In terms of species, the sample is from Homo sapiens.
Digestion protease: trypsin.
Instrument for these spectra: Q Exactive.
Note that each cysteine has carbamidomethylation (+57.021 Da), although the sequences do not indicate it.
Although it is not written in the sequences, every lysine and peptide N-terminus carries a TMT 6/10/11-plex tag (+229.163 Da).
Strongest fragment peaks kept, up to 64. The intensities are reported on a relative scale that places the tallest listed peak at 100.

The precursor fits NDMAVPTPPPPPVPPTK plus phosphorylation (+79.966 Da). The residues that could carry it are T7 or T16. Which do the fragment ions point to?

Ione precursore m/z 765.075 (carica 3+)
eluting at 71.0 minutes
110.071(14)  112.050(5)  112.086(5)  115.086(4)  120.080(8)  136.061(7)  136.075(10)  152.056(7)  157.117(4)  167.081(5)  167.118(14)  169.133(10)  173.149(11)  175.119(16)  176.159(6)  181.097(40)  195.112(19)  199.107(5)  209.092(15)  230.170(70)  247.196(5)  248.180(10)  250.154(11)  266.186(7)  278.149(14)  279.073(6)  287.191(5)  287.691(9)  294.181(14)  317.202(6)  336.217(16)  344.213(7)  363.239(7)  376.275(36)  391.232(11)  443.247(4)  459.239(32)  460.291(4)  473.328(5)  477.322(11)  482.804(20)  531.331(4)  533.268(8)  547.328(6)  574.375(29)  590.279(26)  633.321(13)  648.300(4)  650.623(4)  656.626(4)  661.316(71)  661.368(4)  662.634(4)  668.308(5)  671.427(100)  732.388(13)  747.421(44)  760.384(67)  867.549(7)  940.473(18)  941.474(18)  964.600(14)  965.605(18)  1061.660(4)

Assigned site T7: NDMAVPT[+79.9663]PPPPPVPPTK. For y(7)^2+ at 482.804, y(3) at 574.375 and y(4) at 671.427, T7 gives a match and placement on T16 gives none.

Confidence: 99%
Assigned peaks: 376.275 is y(1) | 477.322 is y(2) | 574.375 is y(3) | 287.691 is y(3)^2+ | 671.427 is y(4) | 336.217 is y(4)^2+ | 867.549 is y(6) | 964.600 is y(7) | 482.804 is y(7)^2+ | 1061.660 is y(8) | 531.331 is y(8)^2+ | 344.213 is b(1) | 459.239 is b(2) | 590.279 is b(3) | 661.316 is b(4) | 760.384 is b(5) | 940.473 is b(7)-H3PO4 | 633.321 is a(4) | 732.388 is a(5) | 167.118 is PP-CO internal | 181.097 is PT-H2O internal | 195.112 is PP internal | 199.107 is PT internal | 279.073 is PT[+79.9663] internal | 294.181 is PPV internal | 391.232 is PPPV internal | 230.170 is cleaved tag | 941.474 is b(7)-H3PO4 iso1